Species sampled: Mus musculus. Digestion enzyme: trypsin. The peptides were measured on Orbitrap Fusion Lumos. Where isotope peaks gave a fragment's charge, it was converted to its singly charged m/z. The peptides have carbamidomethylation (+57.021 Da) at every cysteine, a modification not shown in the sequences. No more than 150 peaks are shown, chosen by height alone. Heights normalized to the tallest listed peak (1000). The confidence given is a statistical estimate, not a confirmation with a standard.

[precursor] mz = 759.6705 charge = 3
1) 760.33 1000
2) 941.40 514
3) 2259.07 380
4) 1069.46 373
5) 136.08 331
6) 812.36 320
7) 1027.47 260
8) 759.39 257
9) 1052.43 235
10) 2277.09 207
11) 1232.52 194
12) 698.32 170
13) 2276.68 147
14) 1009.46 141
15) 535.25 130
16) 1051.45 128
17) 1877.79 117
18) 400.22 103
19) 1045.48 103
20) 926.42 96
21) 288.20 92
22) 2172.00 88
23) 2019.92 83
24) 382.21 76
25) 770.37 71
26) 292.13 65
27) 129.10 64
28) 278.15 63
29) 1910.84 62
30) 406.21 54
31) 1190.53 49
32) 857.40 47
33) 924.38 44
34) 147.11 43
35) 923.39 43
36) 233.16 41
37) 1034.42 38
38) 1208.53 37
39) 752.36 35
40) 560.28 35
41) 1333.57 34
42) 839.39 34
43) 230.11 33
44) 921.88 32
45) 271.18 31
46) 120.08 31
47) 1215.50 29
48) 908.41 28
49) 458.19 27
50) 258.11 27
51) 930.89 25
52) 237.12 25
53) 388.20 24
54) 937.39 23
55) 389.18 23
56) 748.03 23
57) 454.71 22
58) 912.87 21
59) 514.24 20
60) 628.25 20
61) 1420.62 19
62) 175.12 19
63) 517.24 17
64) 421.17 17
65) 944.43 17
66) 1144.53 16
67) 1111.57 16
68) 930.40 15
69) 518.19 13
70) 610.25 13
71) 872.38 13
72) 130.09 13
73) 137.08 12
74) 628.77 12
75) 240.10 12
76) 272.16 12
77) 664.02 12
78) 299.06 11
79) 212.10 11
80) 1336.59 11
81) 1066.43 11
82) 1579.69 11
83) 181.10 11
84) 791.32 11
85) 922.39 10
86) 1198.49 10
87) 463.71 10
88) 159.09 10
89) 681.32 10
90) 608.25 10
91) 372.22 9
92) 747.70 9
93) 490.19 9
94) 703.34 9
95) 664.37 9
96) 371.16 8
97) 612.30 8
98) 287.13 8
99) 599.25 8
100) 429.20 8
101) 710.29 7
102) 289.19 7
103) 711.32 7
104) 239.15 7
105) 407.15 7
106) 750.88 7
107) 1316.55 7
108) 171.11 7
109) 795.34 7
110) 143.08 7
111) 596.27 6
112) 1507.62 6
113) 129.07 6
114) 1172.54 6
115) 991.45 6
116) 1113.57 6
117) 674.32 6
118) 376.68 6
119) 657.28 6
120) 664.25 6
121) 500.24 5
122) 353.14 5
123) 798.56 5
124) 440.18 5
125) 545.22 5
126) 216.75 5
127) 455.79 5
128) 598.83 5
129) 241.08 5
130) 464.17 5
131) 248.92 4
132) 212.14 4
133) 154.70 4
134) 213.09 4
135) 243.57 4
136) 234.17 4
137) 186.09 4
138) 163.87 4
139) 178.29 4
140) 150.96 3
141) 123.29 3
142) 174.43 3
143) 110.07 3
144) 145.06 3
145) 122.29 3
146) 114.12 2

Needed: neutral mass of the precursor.
Mass (neutral) 2275.990 Da, computed as (m/z − 1.00728) × 3.

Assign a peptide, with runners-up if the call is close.
LGTQPDSASSTYQENYEQMK
Certainty: 0.99
Other possibilities: -

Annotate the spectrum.
y_1-H2O (129.10), y_1-NH3 (130.09), imm. Y (136.08), imm. Y isotope (137.08), y_1 (147.11), b_2 (171.11), internal TQ-H2O (212.10), internal PD (213.09), internal TQ (230.11), internal QE-H2O (240.10), internal QE (258.11), b_3 (272.16), y_2 (278.15), internal GTQ (287.13), internal YQ (292.13), internal PDSA (371.16), a_4 (372.22), b_4-H2O (382.21), y_3-H2O (388.20), y_3-NH3 (389.18), b_4 (400.22), y_3 (406.21), internal ENY (407.15), internal YQE (421.17), internal PDSAS (458.19), y_4-H2O (517.24), y_4 (535.25), internal PDSASS (545.22), y_9-NH3^2 (608.25), b_6 (612.30), b_7-H2O (681.32), y_5 (698.32), b_8-H2O (752.36), b_8 (770.37), y_6-NH3 (795.34), y_6 (812.36), b_9-H2O (839.39), b_9 (857.40), y_7-H2O (923.39), y_7-NH3 (924.38), b_10-H2O (926.42), y_16-H2O^2 (930.40), y_16-NH3^2 (930.89), y_7 (941.40), b_10 (944.43), b_11-H2O (1027.47), b_11 (1045.48), y_8-H2O (1051.45), y_8-NH3 (1052.43), y_8 (1069.46), b_12-H2O (1190.53), b_12 (1208.53), y_9-NH3 (1215.50), y_9 (1232.52), y_10-NH3 (1316.55), y_10 (1333.57), b_13 (1336.59), y_12 (1507.62), b_15 (1579.69), y_16 (1877.79)

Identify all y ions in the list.
y1, y2, y3, y4, y5, y6, y7, y8, y9, y10, y12 and y16.

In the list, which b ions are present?
b2, b3, b4, b6, b8, b9, b10, b11, b12, b13 and b15.